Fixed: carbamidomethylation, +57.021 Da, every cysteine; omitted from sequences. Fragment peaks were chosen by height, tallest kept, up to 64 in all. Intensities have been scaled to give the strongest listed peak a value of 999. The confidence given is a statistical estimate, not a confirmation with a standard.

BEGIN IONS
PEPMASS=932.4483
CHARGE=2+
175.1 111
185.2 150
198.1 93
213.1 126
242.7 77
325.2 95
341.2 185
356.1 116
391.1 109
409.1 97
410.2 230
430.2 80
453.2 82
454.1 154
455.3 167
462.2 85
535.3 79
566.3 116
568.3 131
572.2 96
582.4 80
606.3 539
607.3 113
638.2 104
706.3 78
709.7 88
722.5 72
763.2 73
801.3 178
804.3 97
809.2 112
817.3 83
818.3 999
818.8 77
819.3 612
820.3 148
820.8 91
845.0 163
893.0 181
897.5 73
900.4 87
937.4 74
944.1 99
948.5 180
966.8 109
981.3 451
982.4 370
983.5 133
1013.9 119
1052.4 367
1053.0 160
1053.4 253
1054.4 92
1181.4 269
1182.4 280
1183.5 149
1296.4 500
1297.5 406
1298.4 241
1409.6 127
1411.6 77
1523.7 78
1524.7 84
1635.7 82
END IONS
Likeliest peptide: LVQNLDEAYPDATGAMR
Match confidence: 99%
Chemical formula: C79H126N22O28S
Monoisotopic mass: 1862.8833 Da
Mass error: -0.7 ppm
Protein: N-acyl-D-glucosamine 2-epimerase (Tery_5018, Q10UZ4)
Location: 49-65
Measured neutral mass: 1862.882 Da
Peak labels:
y1 175.1
a2 185.2
b2 213.1
b3 341.2
b4 455.3
y5 535.3
b5 568.3
y11-H2O++ 582.4
y6 606.3
y6 13C 607.3
y8-NH3 801.3
y15-H2O++ 817.3
y8 818.3
y9 981.3
y10 1052.4
y11 1181.4
y12 1296.4
y12 13C 1297.5
y13 1409.6
y14 1523.7
y14 13C 1524.7

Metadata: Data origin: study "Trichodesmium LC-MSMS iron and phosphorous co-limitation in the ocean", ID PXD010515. The sample analysed here came from Trichodesmium erythraeum IMS101. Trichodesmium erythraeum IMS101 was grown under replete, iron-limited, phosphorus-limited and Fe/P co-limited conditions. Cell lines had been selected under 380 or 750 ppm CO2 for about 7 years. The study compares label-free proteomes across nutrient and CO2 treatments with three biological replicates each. The sample: strain: IMS101. Enzyme used for proteolysis: trypsin. These spectra were measured on Orbitrap Fusion. Low-resolution MS/MS; allow 0.5 m/z on fragment masses.